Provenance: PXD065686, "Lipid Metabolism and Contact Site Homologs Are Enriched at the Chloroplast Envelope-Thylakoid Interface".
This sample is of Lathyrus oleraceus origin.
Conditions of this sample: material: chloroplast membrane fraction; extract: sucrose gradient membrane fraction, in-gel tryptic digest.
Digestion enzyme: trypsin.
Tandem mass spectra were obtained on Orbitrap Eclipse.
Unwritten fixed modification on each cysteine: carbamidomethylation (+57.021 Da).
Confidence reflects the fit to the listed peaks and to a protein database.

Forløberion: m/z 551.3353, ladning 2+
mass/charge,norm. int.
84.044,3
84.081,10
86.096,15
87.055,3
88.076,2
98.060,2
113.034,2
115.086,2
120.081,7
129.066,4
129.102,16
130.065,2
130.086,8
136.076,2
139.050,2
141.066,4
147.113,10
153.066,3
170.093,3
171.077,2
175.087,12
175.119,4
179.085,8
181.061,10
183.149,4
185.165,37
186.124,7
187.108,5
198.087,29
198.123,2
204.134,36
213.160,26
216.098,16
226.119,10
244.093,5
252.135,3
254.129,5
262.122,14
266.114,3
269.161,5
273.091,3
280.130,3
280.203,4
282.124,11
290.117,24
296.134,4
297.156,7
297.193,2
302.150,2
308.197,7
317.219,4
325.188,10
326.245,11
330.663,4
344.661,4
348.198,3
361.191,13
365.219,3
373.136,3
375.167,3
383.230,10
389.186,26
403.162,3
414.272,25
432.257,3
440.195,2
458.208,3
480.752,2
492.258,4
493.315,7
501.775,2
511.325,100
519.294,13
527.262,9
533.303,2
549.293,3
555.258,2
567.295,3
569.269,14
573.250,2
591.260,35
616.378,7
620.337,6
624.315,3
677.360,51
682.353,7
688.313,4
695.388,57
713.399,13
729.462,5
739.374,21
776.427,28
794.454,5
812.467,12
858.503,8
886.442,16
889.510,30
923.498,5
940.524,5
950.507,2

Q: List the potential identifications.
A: LVLVGSTGTVR
Match confidence: very high, 99%
Other candidates: none

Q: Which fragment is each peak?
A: 677.360 [y7+], 185.165 [a2+], 889.510 [y9+], 776.427 [y8+], 213.160 [b2+], 86.096 [imm. L/I], 326.245 [b3+], 620.337 [y6+], 175.119 [y1+], 432.257 [y4+], 533.303 [y5+]

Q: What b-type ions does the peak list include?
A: b2 and b3.

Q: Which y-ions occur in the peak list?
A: y1, y4, y5, y6, y7, y8 and y9.